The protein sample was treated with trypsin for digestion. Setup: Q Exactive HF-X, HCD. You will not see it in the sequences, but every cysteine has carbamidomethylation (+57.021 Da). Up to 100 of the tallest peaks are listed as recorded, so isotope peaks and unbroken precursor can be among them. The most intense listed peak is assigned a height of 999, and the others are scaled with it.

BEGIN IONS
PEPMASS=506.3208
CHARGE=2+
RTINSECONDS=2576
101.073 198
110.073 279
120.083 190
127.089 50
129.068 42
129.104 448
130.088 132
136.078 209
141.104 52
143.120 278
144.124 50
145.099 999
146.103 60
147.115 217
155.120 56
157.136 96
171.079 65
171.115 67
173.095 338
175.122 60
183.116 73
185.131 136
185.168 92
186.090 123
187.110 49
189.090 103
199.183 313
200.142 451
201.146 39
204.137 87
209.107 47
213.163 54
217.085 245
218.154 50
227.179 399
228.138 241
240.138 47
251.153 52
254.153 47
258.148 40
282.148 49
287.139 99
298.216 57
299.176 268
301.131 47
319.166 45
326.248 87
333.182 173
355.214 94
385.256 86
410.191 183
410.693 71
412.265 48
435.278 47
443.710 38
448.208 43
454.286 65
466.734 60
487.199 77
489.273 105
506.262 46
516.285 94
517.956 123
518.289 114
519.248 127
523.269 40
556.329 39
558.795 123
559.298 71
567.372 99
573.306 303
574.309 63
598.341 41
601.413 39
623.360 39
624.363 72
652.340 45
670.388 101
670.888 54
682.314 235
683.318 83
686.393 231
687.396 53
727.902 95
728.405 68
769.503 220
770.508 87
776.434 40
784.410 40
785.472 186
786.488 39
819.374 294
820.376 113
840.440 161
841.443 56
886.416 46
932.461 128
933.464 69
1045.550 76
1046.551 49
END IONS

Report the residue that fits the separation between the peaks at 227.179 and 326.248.
The observed gap, 99.069, agrees with the residue mass of valine (V), 99.068.

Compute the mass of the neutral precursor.
Neutral mass = 2 × (m/z − 1.00728) = 1010.627 Da.

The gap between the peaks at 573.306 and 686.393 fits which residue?
Measured gap 113.087 versus residue mass 113.084: a match to leucine or isoleucine (L/I).

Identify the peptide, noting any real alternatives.
ILVLGPSGAGK, probability 0.99

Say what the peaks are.
129.104 y1-H2O, 130.088 y1-NH3, 147.115 y1, 187.110 y2-NH3, 199.183 a2, 204.137 y2, 227.179 b2, 258.148 y3-NH3, 326.248 b3, 516.285 y6, 573.306 y7, 574.309 y7 13C, 686.393 y8, 687.396 y8 13C
Apparently also in the isolation window: TANIALIHYADGEK [z=3] - 173.095 b2, 287.139 b3, 333.182 y3, 448.208 y4, 519.248 y5, 682.314 y6, 819.374 y7, 932.461 y8, 1045.550 y9